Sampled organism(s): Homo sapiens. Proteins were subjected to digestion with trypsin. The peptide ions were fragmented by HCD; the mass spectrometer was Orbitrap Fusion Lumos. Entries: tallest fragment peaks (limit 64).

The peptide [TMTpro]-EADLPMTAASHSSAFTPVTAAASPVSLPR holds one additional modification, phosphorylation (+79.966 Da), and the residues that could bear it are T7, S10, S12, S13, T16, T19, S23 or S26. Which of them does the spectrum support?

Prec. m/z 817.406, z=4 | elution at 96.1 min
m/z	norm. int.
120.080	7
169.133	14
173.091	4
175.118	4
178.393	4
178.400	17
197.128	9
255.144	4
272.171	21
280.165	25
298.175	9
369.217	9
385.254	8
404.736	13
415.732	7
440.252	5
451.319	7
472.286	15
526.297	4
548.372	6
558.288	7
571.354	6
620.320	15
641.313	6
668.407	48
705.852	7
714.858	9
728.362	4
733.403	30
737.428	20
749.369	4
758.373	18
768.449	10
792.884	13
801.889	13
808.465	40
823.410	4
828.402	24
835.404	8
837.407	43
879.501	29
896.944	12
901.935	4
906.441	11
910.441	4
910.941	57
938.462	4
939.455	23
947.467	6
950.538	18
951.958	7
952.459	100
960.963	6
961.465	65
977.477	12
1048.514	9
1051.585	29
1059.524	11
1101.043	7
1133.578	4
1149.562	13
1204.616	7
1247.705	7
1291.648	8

For y4 at 472.286, y5 at 571.354 and y6 at 668.407, S23 gives a match and placement on S26 gives none. y8 at 906.441, y9 at 977.477 and y10 at 1048.514 will fit S23 but will not fit T19. Checked against b16^2 at 961.465, y9 at 977.477 and y11 at 1149.562: S23 fits, no fit for T16. The position is S23, as in [TMTpro]-EADLPMTAASHSSAFTPVTAAAS[Phospho]PVSLPR.

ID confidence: 0.99
Assigned peaks: 120.08 [imm. F], 169.13 [int. PV-CO], 173.09 [int. TA], 175.12 [y1], 197.13 [int. PV], 255.14 [y2-NH3], 272.17 [y2], 280.17 [int. TPV-H2O], 298.18 [int. TPV], 369.22 [y7-H3PO4^2], 385.25 [y3], 404.74 [y8-H3PO4^2], 440.25 [y9-H3PO4^2], 472.29 [y4], 526.30 [y11-H3PO4^2], 571.35 [y5], 620.32 [b3], 668.41 [y6], 705.85 [b11-H2O^2], 714.86 [b11^2], 733.40 [b4], 737.43 [y7-H3PO4], 749.37 [b12-H2O^2], 758.37 [b12^2], 792.88 [b13-H2O^2], 801.89 [b13^2], 808.47 [y8-H3PO4], 828.40 [b14-H2O^2], 835.40 [y7], 837.41 [b14^2], 879.50 [y9-H3PO4], 901.94 [b15-H2O^2], 906.44 [y8], 910.94 [b15^2], 950.54 [y10-H3PO4], 952.46 [b16-H2O^2], 961.47 [b16^2], 977.48 [y9], 1048.51 [y10], 1051.59 [y11-H3PO4], 1059.52 [b18^2], 1101.04 [b19-H2O^2], 1133.58 [b8], 1149.56 [y11], 1204.62 [b9], 1247.71 [y13-H3PO4], 1291.65 [b10]